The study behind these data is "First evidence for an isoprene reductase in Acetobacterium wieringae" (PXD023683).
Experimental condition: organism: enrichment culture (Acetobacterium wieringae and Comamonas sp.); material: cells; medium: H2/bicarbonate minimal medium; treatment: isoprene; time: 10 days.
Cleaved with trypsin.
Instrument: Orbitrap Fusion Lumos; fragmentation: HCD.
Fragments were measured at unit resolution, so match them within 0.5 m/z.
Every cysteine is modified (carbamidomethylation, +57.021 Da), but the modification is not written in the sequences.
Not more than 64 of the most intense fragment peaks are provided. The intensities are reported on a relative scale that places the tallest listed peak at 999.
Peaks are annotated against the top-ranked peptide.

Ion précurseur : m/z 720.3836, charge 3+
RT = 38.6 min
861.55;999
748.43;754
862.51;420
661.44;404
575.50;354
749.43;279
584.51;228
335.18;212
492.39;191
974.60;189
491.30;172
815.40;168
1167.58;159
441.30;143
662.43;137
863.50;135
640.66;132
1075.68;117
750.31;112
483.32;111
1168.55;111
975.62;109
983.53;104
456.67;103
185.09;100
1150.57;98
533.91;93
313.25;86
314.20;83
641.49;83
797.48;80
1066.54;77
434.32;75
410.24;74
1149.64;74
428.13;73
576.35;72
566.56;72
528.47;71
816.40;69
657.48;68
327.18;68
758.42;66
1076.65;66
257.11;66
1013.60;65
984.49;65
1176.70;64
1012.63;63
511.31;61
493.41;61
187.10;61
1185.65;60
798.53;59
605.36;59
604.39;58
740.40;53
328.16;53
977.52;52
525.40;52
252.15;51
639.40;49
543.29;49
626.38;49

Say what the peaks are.
ion	m/z
b2	185.09
b3	313.25
y3	335.18
y4	434.32
b4	441.30
y5	491.30
b10^2+	492.39
b5-NH3	511.31
b11-H2O^2+	533.91
b12-H2O^2+	584.51
y6	604.39
b6-H2O	639.40
b6	657.48
y7	661.44
y7 isotope	662.43
b7-H2O	740.40
y8	748.43
y8 isotope	749.43
b7	758.42
b8-H2O	797.48
b8	815.40
y9	861.55
y9 isotope	862.51
y10	974.60
y10 isotope	975.62
b10	983.53
b10 isotope	984.49
b11-H2O	1066.54
y11	1075.68
y11 isotope	1076.65
b12-H2O	1167.58
b12-H2O isotope	1168.55
y12	1176.70
b12	1185.65

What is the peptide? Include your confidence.
IAQQSETGPATTIISGLGVGMK
Reliability: confident, 99%

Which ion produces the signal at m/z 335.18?
m/z 335.18 represents y3, namely the last 3 residues (GMK), charge 1+.

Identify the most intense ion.
The peak at m/z 861.55 comes from y9, that is, the last 9 residues (ISGLGVGMK), charge 1+.